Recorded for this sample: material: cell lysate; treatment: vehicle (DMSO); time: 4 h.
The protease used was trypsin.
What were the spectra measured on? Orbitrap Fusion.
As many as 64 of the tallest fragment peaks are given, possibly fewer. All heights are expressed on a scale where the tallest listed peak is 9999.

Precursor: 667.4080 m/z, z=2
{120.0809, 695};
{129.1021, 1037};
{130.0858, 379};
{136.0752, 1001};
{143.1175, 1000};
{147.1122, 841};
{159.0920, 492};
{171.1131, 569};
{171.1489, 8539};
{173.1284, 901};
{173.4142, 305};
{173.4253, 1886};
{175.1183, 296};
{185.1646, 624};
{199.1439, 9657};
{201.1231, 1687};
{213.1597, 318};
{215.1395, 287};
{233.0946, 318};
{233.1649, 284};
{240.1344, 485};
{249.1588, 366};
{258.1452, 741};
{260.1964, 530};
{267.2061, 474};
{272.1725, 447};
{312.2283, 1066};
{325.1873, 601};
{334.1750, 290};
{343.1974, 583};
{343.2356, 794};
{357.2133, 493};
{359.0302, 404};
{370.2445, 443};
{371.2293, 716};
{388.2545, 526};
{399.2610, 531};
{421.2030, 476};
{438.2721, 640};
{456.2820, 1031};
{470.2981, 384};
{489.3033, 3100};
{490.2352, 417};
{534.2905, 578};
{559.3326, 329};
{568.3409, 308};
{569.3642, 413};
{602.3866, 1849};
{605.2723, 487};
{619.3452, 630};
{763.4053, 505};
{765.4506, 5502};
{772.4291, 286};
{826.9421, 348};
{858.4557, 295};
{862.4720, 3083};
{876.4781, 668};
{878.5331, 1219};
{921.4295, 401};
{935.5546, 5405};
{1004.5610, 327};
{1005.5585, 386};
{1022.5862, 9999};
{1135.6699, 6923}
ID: VVISGIYITQIK
Assignment confidence: confident
Could also be: none close
Cleavages seen: 10 of 11
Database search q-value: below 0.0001
Order not fixed by the main ion series: none
Annotated peaks: 1022.59 y9+, 199.14 b2+, 171.15 a2+, 1135.67 y10+, 765.45 y6+, 935.55 y8+, 489.30 y4+, 602.39 y5+, 201.12 int(IS), 878.53 y7+, 312.23 b3+, 129.10 y1-H2O+, 456.28 b5+, 136.08 Y immonium, 143.12 int(GI-CO), 173.13 int(IS-CO), 147.11 y1+, 258.15 int(ISG), 371.23 y3-NH3+, 438.27 b5-H2O+, 185.16 int(VI-CO), 325.19 int(ITQ-H2O), 343.20 int(ITQ), 171.11 int(GI), 399.26 b4+, 260.20 y2+, 388.25 y3+, 357.21 int(VISG), 240.13 int(ISG-H2O), 370.24 y3-H2O+, 569.36 b6+, 1005.56 y9-NH3+, 130.09 y1-NH3+, 559.33 y10-H2O++, 213.16 int(VI), 568.34 y10++, 334.18 int(GIY), 215.14 int(IT)